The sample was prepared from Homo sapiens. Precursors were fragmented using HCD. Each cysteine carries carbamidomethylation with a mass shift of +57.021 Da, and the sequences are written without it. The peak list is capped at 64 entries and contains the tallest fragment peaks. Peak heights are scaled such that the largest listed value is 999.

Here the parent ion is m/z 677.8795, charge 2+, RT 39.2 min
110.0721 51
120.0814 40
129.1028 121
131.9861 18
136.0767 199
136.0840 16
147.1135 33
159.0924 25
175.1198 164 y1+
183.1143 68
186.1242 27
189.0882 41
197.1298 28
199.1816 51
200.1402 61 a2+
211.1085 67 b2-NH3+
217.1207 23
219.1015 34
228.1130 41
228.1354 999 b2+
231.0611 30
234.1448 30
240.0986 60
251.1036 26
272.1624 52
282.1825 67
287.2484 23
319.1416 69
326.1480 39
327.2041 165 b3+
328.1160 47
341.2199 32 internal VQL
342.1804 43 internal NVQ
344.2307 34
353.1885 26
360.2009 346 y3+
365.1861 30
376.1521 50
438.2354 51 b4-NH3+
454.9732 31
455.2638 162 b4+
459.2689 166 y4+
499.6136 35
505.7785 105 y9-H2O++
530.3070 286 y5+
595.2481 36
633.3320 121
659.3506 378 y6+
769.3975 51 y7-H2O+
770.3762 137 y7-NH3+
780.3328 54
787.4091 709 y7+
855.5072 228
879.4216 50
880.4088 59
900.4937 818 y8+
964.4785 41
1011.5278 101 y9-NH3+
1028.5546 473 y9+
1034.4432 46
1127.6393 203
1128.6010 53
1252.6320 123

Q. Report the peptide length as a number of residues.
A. It has 12 residues.

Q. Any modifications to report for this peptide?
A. No reportable modification.

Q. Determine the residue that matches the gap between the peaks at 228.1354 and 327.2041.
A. Gap: 99.0687 | Match: valine (V) | Residue mass: 99.0684

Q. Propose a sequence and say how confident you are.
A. LNVQLQEAVGQR
Assignment confidence: almost certain

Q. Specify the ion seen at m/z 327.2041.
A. Peak at m/z 327.2041, assigned b3+: the first 3 residues (LNV), charge 1+.

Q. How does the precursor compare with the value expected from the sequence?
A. With a calculated m/z of 677.8755, the error comes to +5.9 ppm.